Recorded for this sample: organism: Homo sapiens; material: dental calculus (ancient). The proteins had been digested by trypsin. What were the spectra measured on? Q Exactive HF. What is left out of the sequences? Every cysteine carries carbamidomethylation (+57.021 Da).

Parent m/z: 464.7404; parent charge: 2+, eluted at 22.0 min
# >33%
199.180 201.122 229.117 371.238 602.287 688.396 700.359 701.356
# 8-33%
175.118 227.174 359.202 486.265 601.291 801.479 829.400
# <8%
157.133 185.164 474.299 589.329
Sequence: VEVDDPVR, probability 0.99
Precursor error: +0.1 ppm
Explained intensity: 53%
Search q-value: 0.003
Identified fragments: 371.24 y3; 700.36 y6; 201.12 a2; 229.12 b2; 486.27 y4; 175.12 y1; 601.29 y5; 829.40 y7